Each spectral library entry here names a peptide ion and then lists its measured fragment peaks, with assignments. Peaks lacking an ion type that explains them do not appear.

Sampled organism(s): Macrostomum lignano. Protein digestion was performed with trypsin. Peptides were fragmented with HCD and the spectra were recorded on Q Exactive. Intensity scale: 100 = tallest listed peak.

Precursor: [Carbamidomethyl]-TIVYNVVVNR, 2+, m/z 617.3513
112.087|2.2 "immonium R-NH3"
131.081|31.2 "a1"
136.076|18.0 "immonium Y"
158.092|28.1 "y1-NH3"
159.076|2.0 "b1"
175.119|19.6 "y1"
186.124|4.1 "internal NV-CO"
199.144|11.0 "internal VV"
214.118|8.4 "internal NV"
235.144|3.4 "internal VY-CO"
244.165|100.0 "a2"
254.150|3.5 "b2-H2O"
263.139|2.5 "internal VY"
272.135|3.0 "y2-NH3"
272.160|34.3 "b2"
278.113|2.9 "internal YN"
289.161|3.0 "y2"
313.187|1.7 "internal NVV"
371.203|2.3 "y3-NH3"
371.229|8.4 "b3"
377.181|6.6 "internal VYN"
388.230|3.6 "y3"
476.250|4.7 "internal VYNV"
487.298|6.9 "y4"
586.367|4.2 "y5"
700.409|13.3 "y6"
846.447|2.3 "y7-NH3"
863.472|31.3 "y7"
945.513|3.2 "y8-NH3"
962.540|56.3 "y8"
1075.623|3.5 "y9"
Assignment confidence: fairly high, 85%

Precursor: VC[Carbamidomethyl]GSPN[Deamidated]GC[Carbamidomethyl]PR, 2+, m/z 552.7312
112.087|2.4 "immonium R-NH3"
117.066|1.5 "internal GS-CO"
127.050|5.7 "internal GS-H2O"
133.043|13.0 "immonium C(cam)"
145.061|2.9 "internal GS"
157.097|1.5 "internal SP-CO"
167.081|1.8 "internal SP-H2O"
175.119|5.0 "y1"
185.092|3.1 "internal SP"
190.064|2.8 "internal C[Carbamidomethyl]G-CO"
213.087|1.4 "internal PN[Deamidated]"
218.059|21.8 "internal C[Carbamidomethyl]G"
232.111|24.1 "a2"
255.145|12.1 "y2-NH3"
260.106|53.4 "b2"
272.171|10.9 "y2"
287.081|9.0 "internal C[Carbamidomethyl]GS-H2O"
305.091|40.2 "internal C[Carbamidomethyl]GS"
317.128|16.9 "b3"
333.086|1.5 "internal N[Deamidated]GC[Carbamidomethyl]"
351.155|29.6 "y6^2+"
376.165|4.4 "a4"
385.666|5.7 "y7-H2O^2+"
386.147|4.6 "b4-H2O"
394.670|2.6 "y7^2+"
402.142|1.2 "internal C[Carbamidomethyl]GSP"
404.161|5.0 "b4"
414.176|1.8 "y8-H2O^2+"
430.139|3.5 "internal PN[Deamidated]GC[Carbamidomethyl]"
432.201|3.7 "y3"
489.223|77.0 "y4"
494.192|3.3 "y9-H2O^2+"
503.196|2.0 "y9^2+"
544.218|1.5 "parent-NH3^2+"
587.222|3.3 "y5-NH3"
604.250|35.9 "y5"
684.277|6.6 "y6-NH3"
701.303|100.0 "y6"
788.335|8.3 "y7"
827.345|4.6 "y8-H2O"
828.332|2.4 "y8-NH3"
845.356|70.9 "y8"
988.365|1.5 "y9-NH3"
1005.384|11.2 "y9"
Assignment confidence: high, 99%

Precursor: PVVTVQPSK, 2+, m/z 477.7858
101.072|5.8 "immonium Q"
129.103|9.2 "y1-H2O"
130.087|5.4 "y1-NH3"
147.113|14.1 "y1"
157.097|2.9 "internal PS-CO"
169.134|100.0 "a2"
173.128|5.0 "internal VT-CO"
183.113|1.0 "internal VT-H2O"
185.092|3.8 "internal PS"
197.129|55.9 "b2"
201.123|9.1 "internal VT"
216.134|4.0 "y2-H2O"
226.119|1.1 "internal QP"
228.134|6.4 "internal VQ"
234.145|9.6 "y2"
282.182|8.5 "internal VVT-H2O"
296.197|7.0 "b3"
300.192|3.3 "internal VVT"
313.152|2.6 "internal QPS"
313.187|5.9 "y3-H2O"
329.182|4.8 "internal TVQ"
331.198|66.5 "y3"
379.234|4.5 "b4-H2O"
397.245|3.9 "b4"
428.250|4.0 "internal VTVQ"
441.246|7.6 "y4-H2O"
442.230|16.0 "y4-NH3"
459.256|4.5 "y4"
496.313|1.1 "b5"
558.325|7.7 "y5"
659.373|18.0 "y6"
740.432|1.3 "y7-H2O"
758.442|37.7 "y7"
857.513|9.6 "y8"
Assignment confidence: high, 99%

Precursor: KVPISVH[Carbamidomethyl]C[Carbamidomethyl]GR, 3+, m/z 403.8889
101.108|11.1 "a1"
110.072|25.9 "immonium H"
112.087|8.8 "immonium R-NH3"
133.043|3.1 "immonium C(cam)"
158.092|6.6 "y1-NH3"
175.119|26.8 "y1"
200.176|4.8 "a2"
210.160|12.2 "b2-H2O"
211.144|32.8 "b2-NH3"
228.170|9.6 "b2"
232.140|6.9 "y2"
280.165|9.0 "internal PIS-H2O"
293.629|27.4 "y4^2+"
298.176|16.4 "internal PIS"
328.167|11.2 "y8^3+"
343.163|10.6 "y5^2+"
381.187|4.4 "internal SVH[Carbamidomethyl]"
386.679|60.3 "y6^2+"
392.171|20.4 "y3"
443.221|34.3 "y7^2+"
482.740|4.0 "y8-H2O^2+"
491.748|60.4 "y8^2+"
569.225|3.6 "y4-NH3"
586.251|34.7 "y4"
591.325|2.7 "internal PISVH[Carbamidomethyl]"
685.319|15.7 "y5"
754.340|2.8 "y6-H2O"
755.325|7.1 "y6-NH3"
772.351|100.0 "y6"
885.435|21.0 "y7"
Assignment confidence: fairly high, 90%